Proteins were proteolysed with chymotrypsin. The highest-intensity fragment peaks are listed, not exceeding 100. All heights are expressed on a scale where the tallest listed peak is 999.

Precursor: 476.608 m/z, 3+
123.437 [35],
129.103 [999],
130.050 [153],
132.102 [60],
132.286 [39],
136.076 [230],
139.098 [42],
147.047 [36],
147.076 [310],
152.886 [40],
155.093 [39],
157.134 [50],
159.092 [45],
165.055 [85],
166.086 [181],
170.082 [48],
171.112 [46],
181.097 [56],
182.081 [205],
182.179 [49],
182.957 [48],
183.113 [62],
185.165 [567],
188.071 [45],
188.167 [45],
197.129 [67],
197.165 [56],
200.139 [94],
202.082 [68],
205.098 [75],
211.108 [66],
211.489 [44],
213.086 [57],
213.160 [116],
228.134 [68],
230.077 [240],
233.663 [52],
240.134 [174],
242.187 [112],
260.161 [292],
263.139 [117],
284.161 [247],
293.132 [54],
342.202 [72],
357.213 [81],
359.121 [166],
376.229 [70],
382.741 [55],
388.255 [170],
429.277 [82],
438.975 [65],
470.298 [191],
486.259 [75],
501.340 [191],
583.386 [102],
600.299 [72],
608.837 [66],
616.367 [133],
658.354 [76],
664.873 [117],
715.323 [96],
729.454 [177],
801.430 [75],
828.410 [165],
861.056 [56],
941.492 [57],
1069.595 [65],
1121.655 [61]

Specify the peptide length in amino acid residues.
It contains 12 residues.

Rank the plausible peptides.
VLNDEKLDIKIQ
Estimated confidence: 0.99

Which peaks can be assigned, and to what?
147.076 [y1], 260.161 [y2], 388.255 [y3], 501.340 [y4], 616.367 [y5], 729.454 [y6], 429.277 [y7++], 664.873 [y11++], 213.160 [b2], 130.050 [y1-NH3], 185.165 [a2], 342.202 [int LDI], 357.213 [int KLD], 359.121 [int NDE], 470.298 [int KLDI], 486.259 [int DEKL]

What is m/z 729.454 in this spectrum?
That's y6 at m/z 729.454, in other words the last 6 residues (LDIKIQ), charge 1+.